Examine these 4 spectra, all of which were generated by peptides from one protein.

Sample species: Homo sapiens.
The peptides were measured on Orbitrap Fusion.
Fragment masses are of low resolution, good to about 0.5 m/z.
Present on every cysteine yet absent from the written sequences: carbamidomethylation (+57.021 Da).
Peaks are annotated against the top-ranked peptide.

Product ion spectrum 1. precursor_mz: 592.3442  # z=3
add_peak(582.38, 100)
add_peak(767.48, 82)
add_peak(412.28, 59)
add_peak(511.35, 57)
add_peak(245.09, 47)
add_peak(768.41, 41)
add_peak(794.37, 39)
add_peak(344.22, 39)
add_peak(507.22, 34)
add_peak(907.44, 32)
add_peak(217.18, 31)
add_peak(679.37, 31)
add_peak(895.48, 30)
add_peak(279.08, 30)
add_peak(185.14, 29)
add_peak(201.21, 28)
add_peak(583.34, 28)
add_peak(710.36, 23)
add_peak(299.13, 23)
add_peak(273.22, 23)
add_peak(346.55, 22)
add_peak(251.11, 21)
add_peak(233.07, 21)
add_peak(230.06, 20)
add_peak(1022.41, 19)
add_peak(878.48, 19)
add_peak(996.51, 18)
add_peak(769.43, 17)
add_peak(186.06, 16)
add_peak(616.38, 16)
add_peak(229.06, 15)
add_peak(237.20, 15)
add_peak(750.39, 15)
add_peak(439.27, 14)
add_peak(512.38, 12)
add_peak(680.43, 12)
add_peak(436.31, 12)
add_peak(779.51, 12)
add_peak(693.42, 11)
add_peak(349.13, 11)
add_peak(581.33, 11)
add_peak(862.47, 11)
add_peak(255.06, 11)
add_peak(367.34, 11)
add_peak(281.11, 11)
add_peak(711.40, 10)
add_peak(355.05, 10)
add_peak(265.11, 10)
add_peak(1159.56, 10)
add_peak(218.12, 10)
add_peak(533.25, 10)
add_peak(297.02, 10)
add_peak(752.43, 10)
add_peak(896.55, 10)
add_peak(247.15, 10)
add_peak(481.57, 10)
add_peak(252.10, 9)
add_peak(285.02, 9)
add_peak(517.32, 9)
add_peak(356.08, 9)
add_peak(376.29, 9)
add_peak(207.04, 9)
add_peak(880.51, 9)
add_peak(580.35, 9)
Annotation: 185.14 is y1 +R(+10) | 299.13 is y2 +N | 412.28 is y3 +L | 511.35 is y4 +V | 582.38 is y5 +A | 710.36 is y6 +Q | 767.48 is y7 +G | 895.48 is y8 +Q | 996.51 is y9 +T | 1159.56 is y10 +Y | 580.35 is y10++ | 273.22 is b2 +K(+8)K(+8) | 517.32 is b4 +PF | 616.38 is b5 +V | 779.51 is b6 +Y | 880.51 is b7 +T | 533.25 is b9++ +QG | 693.42 is y6-NH3 | 750.39 is y7-NH3 | 878.48 is y8-NH3 | 512.38 is y4 iso1 | 583.34 is y5 iso1 | 711.40 is y6 iso1 | 768.41 is y7 iso1 | 896.55 is y8 iso1
Putative peptide: K(+8)K(+8)PFVYTQGQAVLNR(+10) 0.99

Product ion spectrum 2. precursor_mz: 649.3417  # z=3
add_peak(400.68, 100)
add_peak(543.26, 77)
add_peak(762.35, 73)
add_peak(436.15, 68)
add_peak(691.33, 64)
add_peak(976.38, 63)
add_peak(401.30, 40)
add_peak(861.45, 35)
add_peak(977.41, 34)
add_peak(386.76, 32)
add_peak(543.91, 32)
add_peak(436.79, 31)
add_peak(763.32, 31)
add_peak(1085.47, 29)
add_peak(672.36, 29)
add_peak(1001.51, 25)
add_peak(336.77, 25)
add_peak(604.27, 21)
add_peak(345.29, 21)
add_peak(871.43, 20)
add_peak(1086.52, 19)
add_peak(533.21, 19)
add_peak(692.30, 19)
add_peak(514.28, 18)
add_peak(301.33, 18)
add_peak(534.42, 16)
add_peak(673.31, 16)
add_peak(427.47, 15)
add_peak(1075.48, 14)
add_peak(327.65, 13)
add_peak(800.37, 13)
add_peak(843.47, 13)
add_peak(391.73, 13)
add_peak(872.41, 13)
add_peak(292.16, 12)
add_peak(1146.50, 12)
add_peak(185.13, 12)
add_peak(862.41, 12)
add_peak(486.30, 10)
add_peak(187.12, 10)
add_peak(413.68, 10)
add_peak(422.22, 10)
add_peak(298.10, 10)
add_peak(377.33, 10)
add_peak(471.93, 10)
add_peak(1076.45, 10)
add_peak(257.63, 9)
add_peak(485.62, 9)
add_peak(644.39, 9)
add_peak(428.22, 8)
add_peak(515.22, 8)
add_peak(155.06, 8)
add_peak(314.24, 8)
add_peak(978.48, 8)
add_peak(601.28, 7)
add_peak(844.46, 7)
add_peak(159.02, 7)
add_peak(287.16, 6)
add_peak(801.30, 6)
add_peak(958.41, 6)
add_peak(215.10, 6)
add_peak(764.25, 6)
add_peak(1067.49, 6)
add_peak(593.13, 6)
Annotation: 185.13 is y1 +R(+10) | 533.21 is y4 +SNF | 604.27 is y5 +A | 691.33 is y6 +S | 762.35 is y7 +A | 861.45 is y8 +V | 976.38 is y9 +D | 1075.48 is y10 +V | 1146.50 is y11 +A | 377.33 is b3 +R(+10)PL | 514.28 is b4 +H | 257.63 is b4++ | 601.28 is b5 +S | 301.33 is b5++ | 672.36 is b6 +A | 336.77 is b6++ | 800.37 is b7 +Q | 400.68 is b7++ | 871.43 is b8 +A | 436.15 is b8++ | 485.62 is b9++ +V | 1085.47 is b10 +D | 543.26 is b10++ | 593.13 is b11++ +V | 471.93 is b14+++ +ASA | 314.24 is y2-H2O | 428.22 is y3-H2O | 958.41 is y9-H2O | 1067.49 is b10-H2O | 644.39 is a6 | 843.47 is a8 or y8-H2O | 692.30 is y6 iso1 | 763.32 is y7 iso1 | 801.30 is b7 iso1 | 862.41 is y8 iso1 | 872.41 is b8 iso1 | 977.41 is y9 iso1 | 1076.45 is y10 iso1 | 1086.52 is b10 iso1
Putative peptide: R(+10)PLHSAQAVDVASASNFR(+10) 0.99

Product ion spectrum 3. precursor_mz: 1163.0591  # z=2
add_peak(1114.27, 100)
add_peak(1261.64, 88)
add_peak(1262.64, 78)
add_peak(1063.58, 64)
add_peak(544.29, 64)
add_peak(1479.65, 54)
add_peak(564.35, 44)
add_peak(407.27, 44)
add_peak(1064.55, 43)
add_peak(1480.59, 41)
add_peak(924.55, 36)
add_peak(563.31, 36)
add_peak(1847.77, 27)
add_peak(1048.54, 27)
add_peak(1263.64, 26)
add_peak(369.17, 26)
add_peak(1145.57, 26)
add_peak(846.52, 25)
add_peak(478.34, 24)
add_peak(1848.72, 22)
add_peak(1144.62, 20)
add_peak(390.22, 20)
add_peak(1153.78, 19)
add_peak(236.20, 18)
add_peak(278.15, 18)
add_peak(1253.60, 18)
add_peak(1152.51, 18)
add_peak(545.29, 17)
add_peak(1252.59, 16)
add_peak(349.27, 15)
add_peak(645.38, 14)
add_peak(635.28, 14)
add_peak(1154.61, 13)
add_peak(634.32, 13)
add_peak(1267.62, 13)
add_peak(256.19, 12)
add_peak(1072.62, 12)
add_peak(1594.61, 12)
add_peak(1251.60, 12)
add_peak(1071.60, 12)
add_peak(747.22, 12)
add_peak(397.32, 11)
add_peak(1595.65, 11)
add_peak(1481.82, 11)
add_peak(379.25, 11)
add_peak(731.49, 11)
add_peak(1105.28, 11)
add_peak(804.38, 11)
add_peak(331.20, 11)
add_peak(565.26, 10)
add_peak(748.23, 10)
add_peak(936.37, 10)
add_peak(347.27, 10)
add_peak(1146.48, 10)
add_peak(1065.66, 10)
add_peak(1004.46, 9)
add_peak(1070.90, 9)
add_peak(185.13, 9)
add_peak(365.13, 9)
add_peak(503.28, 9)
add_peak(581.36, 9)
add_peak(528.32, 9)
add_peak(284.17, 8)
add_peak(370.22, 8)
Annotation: 284.17 is y2 +EK(+8) | 544.29 is y4 +PY | 645.38 is y5 +T | 1152.51 is y9 | 1267.62 is y10 +D | 634.32 is y10++ | 1479.65 is y12 +PD | 1594.61 is y13 +D | 1847.77 is y16 +PGV | 924.55 is y16++ | 236.20 is b2 +VK(+8) | 349.27 is b3 +I | 478.34 is b4 +E | 731.49 is b7 +PGV | 846.52 is b8 +D | 331.20 is b3-H2O | 1145.57 is a11 | 545.29 is y4 iso1 | 1480.59 is y12 iso1 | 1595.65 is y13 iso1 | 1848.72 is y16 iso1
Putative peptide: VK(+8)IEPGVDPDDTYNETPYEK(+8) 0.99

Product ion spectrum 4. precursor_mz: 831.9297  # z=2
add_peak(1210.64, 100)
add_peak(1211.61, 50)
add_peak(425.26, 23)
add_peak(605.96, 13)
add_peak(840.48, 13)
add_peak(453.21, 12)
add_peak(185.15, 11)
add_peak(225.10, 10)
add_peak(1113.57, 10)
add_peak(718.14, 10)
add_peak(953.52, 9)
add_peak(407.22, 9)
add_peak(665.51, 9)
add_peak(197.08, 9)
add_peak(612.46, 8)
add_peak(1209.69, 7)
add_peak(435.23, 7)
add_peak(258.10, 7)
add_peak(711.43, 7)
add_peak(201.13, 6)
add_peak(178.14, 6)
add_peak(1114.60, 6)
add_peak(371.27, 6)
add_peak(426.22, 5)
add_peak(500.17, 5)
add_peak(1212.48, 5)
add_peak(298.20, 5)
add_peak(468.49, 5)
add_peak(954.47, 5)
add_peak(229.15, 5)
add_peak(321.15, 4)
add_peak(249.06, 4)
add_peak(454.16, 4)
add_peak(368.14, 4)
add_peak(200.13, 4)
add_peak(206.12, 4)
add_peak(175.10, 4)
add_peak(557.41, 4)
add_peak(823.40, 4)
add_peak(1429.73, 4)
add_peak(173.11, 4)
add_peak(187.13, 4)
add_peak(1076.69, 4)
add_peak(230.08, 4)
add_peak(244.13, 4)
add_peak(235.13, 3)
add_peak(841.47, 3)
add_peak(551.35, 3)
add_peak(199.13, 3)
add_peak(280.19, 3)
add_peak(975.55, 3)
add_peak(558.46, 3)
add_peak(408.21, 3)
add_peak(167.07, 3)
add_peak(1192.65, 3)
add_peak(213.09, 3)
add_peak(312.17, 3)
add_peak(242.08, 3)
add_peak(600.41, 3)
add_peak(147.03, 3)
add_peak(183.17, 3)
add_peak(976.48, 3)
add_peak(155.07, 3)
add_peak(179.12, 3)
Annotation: 185.15 is y1 +R(+10) | 612.46 is y6 | 711.43 is y7 +V | 840.48 is y8 +E | 953.52 is y9 +L | 1113.57 is y10 +C | 557.41 is y10++ | 1210.64 is y11 +P | 605.96 is y11++ | 718.14 is y13++ +SH | 229.15 is b2 +LD | 453.21 is b4 +SH | 167.07 is y1-H2O | 280.19 is y2-H2O | 1192.65 is y11-H2O | 665.51 is y12-H2O++ | 435.23 is b4-H2O | 201.13 is a2 | 425.26 is a4 | 454.16 is b4 iso1 | 841.47 is y8 iso1 | 954.47 is y9 iso1 | 1114.60 is y10 iso1 | 1211.61 is y11 iso1
Putative peptide: LDSHPCLEVTAAALR(+10) 0.99

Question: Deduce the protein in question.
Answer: Aminopeptidase B (RNPEP, Q9H4A4).

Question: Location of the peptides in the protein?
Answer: RPLHSAQAVDVASASNFR (15-32), LDSHPCLEVTAAALR (80-94), KKPFVYTQGQAVLNR (162-176), VKIEPGVDPDDTYNETPYEK (397-416).

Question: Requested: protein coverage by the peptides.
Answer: The coverage comes to 68 of 650 residues, or 10%.